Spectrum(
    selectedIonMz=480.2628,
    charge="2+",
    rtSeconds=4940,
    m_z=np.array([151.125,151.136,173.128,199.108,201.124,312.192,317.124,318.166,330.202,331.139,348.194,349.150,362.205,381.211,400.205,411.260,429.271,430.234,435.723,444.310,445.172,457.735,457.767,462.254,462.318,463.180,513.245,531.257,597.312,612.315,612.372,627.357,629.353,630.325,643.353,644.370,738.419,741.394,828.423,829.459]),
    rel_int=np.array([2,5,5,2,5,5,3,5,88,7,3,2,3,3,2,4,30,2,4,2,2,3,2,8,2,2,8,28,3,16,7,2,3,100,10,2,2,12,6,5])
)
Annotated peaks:
330.20 → y3 +PTI
429.27 → y4 +V
201.12 → b2 +SL
531.26 → b5 +GSW
630.33 → b6 +V
828.42 → b8 +PT
312.19 → y3-H2O
411.26 → y4-H2O
741.39 → y7-H2O
513.25 → b5-H2O
612.32 → b6-H2O
173.13 → a2
199.11 → int(PT)
331.14 → int(GSW)
Call: SLGSWVPTI
Match probability: 0.99
Mods: none; Elemental formula: C45H70N10O13; Precursor error: -1.4 ppm; Cleavages seen: 4 of 8; Species: Homo sapiens; Residues the ladder does not order: S1-L2, G3-W5, P7-T8

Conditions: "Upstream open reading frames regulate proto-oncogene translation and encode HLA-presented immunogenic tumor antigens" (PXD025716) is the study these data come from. The biological material was derived from Homo sapiens. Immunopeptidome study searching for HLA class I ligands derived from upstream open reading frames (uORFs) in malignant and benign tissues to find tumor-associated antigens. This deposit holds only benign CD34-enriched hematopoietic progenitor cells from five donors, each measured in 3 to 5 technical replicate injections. The sample: material: CD34-enriched hematopoietic progenitor cells from mobilized blood; clinical group: benign (no hematological malignancy); extract: HLA class I peptides (W6/32 immunoaffinity); method: nano-LC-MS/MS, Orbitrap Fusion Lumos, CID, positive. Prep note: protease digestion skipped. The method of fragmentation was CID.